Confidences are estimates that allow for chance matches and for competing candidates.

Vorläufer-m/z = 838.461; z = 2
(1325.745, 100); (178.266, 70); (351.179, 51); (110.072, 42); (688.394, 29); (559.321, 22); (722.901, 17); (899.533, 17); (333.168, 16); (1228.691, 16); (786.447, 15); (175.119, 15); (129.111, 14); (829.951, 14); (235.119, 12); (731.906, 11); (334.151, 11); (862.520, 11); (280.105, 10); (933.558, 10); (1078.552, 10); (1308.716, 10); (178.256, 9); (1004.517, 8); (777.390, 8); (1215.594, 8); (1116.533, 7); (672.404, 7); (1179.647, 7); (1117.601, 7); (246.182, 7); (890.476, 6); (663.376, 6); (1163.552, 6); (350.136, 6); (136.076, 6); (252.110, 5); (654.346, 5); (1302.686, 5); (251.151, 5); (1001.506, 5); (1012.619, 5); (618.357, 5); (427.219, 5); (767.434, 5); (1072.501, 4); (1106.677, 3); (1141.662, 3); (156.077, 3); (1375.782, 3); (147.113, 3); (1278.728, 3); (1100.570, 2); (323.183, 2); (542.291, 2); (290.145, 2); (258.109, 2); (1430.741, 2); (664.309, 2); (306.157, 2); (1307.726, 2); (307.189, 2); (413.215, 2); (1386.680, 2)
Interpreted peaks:
  147.113 y1
  246.182 y2
  559.321 y5
  672.404 y6
  786.447 y7
  899.533 y8
  1012.619 y9
  1141.662 y10
  1228.691 y11
  1325.745 y12
  663.376 y12++
  731.906 y13++
  351.179 b3
  664.309 b6
  777.390 b7
  890.476 b8
  1004.517 b9
  1117.601 b10
  1302.686 b12
  1430.741 b13
  542.291 y5-NH3
  1307.726 y12-H2O
  1308.716 y12-NH3
  722.901 y13-H2O++
  333.168 b3-H2O
  334.151 b3-NH3
  1100.570 b10-NH3
  323.183 a3
  829.951 parent-NH3++
  235.119 int HP
  252.110 int NH
  413.215 int NIGQ
  427.219 int PSEI
  654.346 int PSEILN
  110.072 H immonium
Putative peptide: VNHPSEILNIGQQVK
Confidence: 0.99
Not ruled out: none found
Molecular formula: C73H122N22O23 | Calculated mass: 1674.9053 Da | Bonds covered: 12 of 14 | Protein: 30S ribosomal protein S1 (rpsA, Q2KE13) | Protein positions: 234-248 | Protein's organism: Rhizobium etli | Neutral mass: 1674.907 Da | Order not shown by the fragments: V1-N2, G11-Q12
Likely co-fragmented peptide: ADYLVDTSHSIAETR [z=2] - y1 175.119, b3 350.136, y9 1001.506, y10 1116.533, y11 1215.594

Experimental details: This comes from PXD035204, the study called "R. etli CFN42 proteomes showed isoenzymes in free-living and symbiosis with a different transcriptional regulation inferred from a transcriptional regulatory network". Organism: Rhizobium etli CFN 42. The sample: strain: CFN42; material: free-living cells; setting: free-living culture; time: 6 h growth; medium: minimal medium with ammonium chloride and succinate. Digestion protease: trypsin. The spectra come from LTQ, and fragmentation was by HCD.